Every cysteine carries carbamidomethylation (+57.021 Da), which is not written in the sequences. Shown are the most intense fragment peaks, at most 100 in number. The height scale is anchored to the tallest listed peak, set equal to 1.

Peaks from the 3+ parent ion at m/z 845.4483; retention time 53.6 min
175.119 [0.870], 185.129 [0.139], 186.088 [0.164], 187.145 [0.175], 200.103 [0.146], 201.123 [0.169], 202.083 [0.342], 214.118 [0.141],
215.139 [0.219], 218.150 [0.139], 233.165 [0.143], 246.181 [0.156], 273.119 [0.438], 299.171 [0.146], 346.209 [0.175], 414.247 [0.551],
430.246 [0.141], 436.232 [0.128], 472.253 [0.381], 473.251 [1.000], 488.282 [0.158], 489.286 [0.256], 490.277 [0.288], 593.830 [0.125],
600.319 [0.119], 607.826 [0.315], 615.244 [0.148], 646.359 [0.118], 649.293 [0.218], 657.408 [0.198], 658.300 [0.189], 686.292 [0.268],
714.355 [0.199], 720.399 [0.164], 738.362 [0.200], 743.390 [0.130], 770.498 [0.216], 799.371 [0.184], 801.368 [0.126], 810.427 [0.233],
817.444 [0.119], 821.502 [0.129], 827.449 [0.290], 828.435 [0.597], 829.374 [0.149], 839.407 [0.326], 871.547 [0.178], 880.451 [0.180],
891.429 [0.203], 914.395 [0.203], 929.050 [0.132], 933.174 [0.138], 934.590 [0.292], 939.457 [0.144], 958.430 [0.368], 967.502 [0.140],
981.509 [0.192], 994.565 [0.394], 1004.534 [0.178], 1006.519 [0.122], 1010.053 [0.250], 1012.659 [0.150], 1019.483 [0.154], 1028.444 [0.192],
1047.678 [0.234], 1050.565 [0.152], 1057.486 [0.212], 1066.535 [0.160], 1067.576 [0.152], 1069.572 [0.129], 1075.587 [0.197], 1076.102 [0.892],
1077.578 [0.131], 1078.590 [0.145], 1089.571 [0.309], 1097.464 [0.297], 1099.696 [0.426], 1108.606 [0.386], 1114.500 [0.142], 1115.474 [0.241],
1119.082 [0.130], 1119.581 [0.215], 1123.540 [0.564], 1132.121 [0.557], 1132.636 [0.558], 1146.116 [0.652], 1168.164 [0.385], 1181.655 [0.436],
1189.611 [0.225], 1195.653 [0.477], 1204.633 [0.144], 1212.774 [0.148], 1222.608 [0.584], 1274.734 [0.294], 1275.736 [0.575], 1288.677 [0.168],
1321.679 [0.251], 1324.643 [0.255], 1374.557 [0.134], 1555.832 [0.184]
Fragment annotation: 175.119 (y1) | 200.103 (b2) | 299.171 (b3) | 472.253 (y4) | 600.319 (y5) | 714.355 (y6) | 821.502 (b8) | 829.374 (y7) | 934.590 (b9) | 958.430 (y8) | 1047.678 (b10) | 1057.486 (y9) | 1374.557 (y12)
Interpretation: AQVGRVPLLLLDSDVEDNQPAER, 90%
Elemental formula: C108H180N32O38
Monoisotopic mass: 2533.3136 Da
Mass error: +3.7 ppm
Matched intensity: 13%
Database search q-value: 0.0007
Precursor neutral mass: 2533.323 Da
Probably co-isolated: NAIHLATLGWHVVGADFSATAVER/3 at m/z 845.78, with 186.088 (b2) | 436.232 (b4) | 880.451 (y8) | 1123.540 (y11) | 1222.608 (y12) | 1321.679 (y13)

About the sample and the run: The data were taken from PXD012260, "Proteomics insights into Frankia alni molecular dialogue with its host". Sample species: Frankia alni ACN14a. Sample details: strain: ACN14a. Enzymatic digestion was performed using trypsin. Data acquired on Q Exactive.